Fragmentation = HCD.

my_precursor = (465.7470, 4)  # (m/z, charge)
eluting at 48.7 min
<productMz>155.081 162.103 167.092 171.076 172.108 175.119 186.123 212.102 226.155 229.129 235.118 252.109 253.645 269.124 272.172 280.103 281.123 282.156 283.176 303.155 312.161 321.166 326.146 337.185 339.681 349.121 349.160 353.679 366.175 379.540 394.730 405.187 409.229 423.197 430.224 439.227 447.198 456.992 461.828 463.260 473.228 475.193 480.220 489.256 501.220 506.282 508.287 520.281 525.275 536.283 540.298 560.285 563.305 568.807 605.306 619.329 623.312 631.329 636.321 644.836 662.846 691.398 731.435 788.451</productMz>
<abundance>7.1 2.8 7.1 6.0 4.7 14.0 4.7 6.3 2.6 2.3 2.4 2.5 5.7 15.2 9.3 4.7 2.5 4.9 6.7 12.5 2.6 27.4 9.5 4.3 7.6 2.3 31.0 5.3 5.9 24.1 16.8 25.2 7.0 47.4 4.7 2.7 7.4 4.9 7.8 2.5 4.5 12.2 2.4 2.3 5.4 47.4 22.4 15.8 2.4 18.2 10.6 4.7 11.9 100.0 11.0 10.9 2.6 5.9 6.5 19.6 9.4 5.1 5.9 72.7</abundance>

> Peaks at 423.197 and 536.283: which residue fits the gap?
With a residue mass of 113.084, leucine or isoleucine (L/I) matches the gap of 113.086.

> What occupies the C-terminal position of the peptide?
That is glycine (G).

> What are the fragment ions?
{"y5": 563.305, "y5^2": 282.156, "y6": 691.398, "y7": 788.451, "y7^2": 394.730, "y8^2": 463.260, "y10^2": 520.281, "y11^2": 568.807, "y11^3": 379.540, "y12^2": 619.329, "y13^2": 662.846, "b2": 155.081, "b3": 212.102, "b4": 269.124, "b5": 366.175, "b6": 423.197, "b7": 536.283, "b8": 623.312, "b6-H2O": 405.187, "b8-H2O": 605.306, "a7": 508.287, "internal PK": 226.155, "internal HP": 235.118, "internal GGH": 252.109, "internal PGGH": 349.160}

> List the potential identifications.
PGGGPGLSTPGGHPKPPHRG
P(correct): 99%

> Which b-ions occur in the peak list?
b2, b3, b4, b5, b6, b7 and b8.

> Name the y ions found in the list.
y5, y6, y7, y8, y10, y11, y12 and y13.

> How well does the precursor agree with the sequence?
With a calculated m/z of 465.7460, the error comes to +2.1 ppm.